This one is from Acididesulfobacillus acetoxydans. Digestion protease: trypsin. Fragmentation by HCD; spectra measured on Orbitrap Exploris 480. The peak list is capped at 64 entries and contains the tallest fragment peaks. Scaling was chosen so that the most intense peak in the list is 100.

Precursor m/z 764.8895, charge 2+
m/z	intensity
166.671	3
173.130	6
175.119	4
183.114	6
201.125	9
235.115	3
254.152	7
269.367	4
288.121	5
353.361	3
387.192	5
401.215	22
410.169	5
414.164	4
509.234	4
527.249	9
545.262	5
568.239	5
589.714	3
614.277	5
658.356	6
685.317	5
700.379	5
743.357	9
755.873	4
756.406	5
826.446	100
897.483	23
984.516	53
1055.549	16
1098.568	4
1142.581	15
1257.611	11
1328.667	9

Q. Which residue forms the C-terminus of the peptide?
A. That is arginine (R).

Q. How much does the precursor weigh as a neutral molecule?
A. A neutral mass of 1527.764 Da follows from (m/z − 1.00728) × 2.

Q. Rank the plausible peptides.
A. VTADSASAPAGTVPER (very strong)

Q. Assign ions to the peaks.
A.
| m/z | ion |
|---|---|
| 826.446 | y8 |
| 984.516 | y10 |
| 897.483 | y9 |
| 401.215 | y3 |
| 1055.549 | y11 |
| 1142.581 | y12 |
| 1257.611 | y13 |
| 527.249 | b6-18 |
| 1328.667 | y14 |
| 201.125 | b2 |
| 254.152 | b3-18 |
| 173.130 | a2 |
| 658.356 | y6 |
| 183.114 | b2-18 |
| 288.121 | internal TAD |
| 387.192 | b4 |
| 685.317 | b8-18 |
| 614.277 | b7-18 |
| 545.262 | b6 |
| 175.119 | y1 |
| 755.873 | precursor-18^2+ |

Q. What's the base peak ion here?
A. m/z 826.446 is labelled y8, which refers to the last 8 residues (PAGTVPER), charge 1+.

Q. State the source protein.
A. Transcriptional regulator PadR-like family (DEACI_0283, A0A8S0XUR5), residues 117 to 132.

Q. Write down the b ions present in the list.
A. b2, b4 and b6.

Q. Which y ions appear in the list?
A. y1, y3, y6, y8, y9, y10, y11, y12, y13 and y14.